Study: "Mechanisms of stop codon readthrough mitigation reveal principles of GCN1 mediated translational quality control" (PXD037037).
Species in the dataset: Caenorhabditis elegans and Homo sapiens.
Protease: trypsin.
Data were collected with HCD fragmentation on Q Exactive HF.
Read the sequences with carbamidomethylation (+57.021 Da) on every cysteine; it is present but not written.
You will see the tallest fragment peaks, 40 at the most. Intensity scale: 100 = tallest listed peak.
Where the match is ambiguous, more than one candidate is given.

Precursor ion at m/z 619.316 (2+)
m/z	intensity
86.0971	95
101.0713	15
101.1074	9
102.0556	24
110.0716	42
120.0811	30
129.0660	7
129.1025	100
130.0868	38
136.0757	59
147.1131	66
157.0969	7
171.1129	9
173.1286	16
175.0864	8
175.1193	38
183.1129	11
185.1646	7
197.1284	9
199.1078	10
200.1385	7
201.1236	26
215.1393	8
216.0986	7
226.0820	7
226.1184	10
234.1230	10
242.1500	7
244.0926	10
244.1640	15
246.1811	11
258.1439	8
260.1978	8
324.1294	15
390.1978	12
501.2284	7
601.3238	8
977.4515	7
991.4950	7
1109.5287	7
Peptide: KFEW[Oxidation]LQNEK [35%] / KAIADWYNEK [5%]
Measured neutral mass: 1236.617 Da
Peak labels for the leading candidate: 129.1025 is y1-H2O, 86.0971 is imm L/I, 147.1131 is y1, 130.0868 is y1-NH3, 120.0811 is imm F, 102.0556 is imm E, 101.0713 is imm Q, 390.1978 is y3, 101.1074 is a1, 258.1439 is y2-H2O, 1109.5287 is y8, 501.2284 is y4-NH3